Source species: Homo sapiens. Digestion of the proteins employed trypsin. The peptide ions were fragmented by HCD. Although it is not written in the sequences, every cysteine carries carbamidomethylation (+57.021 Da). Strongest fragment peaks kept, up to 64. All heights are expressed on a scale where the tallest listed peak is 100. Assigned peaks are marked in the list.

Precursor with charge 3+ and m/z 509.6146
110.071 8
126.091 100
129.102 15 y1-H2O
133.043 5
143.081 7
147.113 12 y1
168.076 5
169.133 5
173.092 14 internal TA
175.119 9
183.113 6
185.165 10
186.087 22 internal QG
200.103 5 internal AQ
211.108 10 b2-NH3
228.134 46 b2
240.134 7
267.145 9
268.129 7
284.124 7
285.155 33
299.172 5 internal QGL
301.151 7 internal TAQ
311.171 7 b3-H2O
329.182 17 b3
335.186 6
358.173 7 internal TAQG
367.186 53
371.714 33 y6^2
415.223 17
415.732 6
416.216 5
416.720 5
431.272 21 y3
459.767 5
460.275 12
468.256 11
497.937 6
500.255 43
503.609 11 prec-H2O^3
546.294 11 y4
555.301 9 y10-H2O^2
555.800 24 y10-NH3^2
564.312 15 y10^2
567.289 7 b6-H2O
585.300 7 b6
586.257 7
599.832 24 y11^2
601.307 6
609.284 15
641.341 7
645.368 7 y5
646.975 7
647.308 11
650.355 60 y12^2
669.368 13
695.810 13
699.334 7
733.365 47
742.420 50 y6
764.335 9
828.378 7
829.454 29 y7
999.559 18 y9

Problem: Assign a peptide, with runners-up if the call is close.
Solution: (ac)-GKTAQGLSPVDQRK
Probability: 99%

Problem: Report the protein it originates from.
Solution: E3 ubiquitin-protein ligase TRIM33 (TRIM33, Q9UPN9), residues 952 to 965.